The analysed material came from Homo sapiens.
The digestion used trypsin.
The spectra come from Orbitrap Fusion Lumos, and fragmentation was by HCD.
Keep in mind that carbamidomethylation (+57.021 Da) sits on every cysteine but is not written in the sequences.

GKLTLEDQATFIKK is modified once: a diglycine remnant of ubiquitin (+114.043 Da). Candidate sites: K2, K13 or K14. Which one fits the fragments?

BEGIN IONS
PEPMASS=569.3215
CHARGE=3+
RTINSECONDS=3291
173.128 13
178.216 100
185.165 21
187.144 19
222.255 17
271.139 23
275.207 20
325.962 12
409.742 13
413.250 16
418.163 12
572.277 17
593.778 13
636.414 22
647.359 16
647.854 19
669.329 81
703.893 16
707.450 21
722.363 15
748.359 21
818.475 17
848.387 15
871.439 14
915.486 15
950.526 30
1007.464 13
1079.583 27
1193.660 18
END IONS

The signal assigned to y5 at 636.414, y8 at 950.526 and y9 at 1079.583 is compatible with K2 and not with K13. With the modification on K2 there is a fit to y5 at 636.414, y8 at 950.526 and y9 at 1079.583; with it on K14 there is not. site: K2 | peptide: GK[GG]LTLEDQATFIKK.

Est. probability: 0.99
Peak labels:
m/z 275.207: y2
m/z 409.742: y7-NH3++
m/z 413.250: b3
m/z 636.414: y5
m/z 647.359: y11++
m/z 647.854: y11++ isotope
m/z 703.893: y12++
m/z 707.450: y6
m/z 818.475: y7-NH3
m/z 871.439: b7
m/z 950.526: y8
m/z 1079.583: y9